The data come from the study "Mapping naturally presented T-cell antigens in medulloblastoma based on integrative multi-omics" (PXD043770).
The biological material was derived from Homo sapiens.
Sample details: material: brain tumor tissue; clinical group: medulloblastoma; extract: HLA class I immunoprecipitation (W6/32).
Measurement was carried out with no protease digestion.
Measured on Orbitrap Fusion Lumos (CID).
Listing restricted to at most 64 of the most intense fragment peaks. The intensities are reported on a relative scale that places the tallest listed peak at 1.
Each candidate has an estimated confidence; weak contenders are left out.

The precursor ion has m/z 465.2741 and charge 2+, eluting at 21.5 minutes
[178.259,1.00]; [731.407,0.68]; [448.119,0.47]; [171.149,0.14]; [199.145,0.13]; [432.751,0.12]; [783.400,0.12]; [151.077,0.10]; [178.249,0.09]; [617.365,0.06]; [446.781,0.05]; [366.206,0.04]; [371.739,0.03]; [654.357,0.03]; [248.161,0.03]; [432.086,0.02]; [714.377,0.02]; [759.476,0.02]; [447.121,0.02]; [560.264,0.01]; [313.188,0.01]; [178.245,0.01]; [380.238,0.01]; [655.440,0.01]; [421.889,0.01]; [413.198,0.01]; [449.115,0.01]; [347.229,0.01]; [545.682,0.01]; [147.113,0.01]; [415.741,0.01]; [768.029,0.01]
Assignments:
y1 147.113
y2 248.161
y3 347.229
y6 617.365
y7 731.407
y7++ 366.206
y8++ 415.741
b2 199.145
b3 313.188
y7-NH3 714.377
a2 171.149
Best match: VVNGNVVTK
Match probability: 0.99
Lower-ranked matches: none
Formula: C40H72N12O13
Theoretical neutral mass: 928.5342 Da
Bond coverage: 6 of 8
Protein's organism: Homo sapiens
Measured neutral mass: 928.534 Da